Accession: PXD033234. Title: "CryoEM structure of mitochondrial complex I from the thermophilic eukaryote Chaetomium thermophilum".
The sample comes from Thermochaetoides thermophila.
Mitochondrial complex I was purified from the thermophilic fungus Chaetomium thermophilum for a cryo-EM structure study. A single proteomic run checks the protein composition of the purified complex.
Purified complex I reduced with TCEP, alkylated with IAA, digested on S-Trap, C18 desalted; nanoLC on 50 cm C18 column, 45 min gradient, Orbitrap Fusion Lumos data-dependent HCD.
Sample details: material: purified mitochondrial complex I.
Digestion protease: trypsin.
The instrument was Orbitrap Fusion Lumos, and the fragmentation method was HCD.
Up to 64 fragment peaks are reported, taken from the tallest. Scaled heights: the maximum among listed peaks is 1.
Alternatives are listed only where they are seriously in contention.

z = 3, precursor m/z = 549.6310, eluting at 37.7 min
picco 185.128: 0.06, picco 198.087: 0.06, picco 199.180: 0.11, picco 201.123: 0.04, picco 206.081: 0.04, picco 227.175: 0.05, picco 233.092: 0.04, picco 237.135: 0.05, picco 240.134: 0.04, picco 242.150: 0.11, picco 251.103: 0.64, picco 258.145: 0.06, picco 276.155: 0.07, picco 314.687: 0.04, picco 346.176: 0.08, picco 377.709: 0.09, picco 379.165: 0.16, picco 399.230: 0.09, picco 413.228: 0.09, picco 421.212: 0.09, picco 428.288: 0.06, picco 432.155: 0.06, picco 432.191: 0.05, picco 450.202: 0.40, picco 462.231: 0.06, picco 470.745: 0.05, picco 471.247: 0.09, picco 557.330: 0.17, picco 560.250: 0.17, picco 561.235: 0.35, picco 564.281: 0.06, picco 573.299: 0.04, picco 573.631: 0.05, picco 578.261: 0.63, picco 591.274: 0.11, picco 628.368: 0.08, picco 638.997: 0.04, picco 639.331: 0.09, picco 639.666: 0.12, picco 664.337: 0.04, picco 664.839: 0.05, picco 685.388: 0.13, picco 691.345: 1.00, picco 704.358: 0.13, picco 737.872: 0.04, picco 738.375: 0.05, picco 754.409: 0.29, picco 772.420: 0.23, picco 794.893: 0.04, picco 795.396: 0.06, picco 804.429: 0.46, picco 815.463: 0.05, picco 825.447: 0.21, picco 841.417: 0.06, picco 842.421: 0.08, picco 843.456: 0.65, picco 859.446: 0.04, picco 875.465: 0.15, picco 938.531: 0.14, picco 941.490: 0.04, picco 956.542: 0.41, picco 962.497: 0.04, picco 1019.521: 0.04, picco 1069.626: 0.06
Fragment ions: 276.155 y2 | 379.165 y3 | 450.202 y4 | 578.261 y5 | 691.345 y6 | 346.176 y6^2 | 804.429 y7 | 875.465 y8 | 962.497 y9 | 1019.521 y10 | 428.288 b4 | 557.330 b5 | 628.368 b6 | 314.687 b6^2 | 685.388 b7 | 772.420 b8 | 843.456 b9 | 956.542 b10 | 1069.626 b11 | 258.145 y2-18 | 432.191 y4-18 | 560.250 y5-18 | 561.235 y5-17 | 754.409 b8-18 | 377.709 b8-18^2 | 825.447 b9-18 | 413.228 b9-18^2 | 938.531 b10-18 | 815.463 a9 | 185.128 internal AL | 199.180 internal LI-28 | 201.123 internal SI | 227.175 internal LI | 242.150 internal IQ | 432.155 internal QACE
Suggested sequence: KVSIEAGSALIQACEK
P(correct): 0.99
Modifications: none
Calculated monoisotopic mass: 1645.8709 Da
Share of listed intensity explained: 74%
Cleavages seen: 11 of 15
Protein's organism: Chaetomium thermophilum
Precursor neutral mass: 1645.871 Da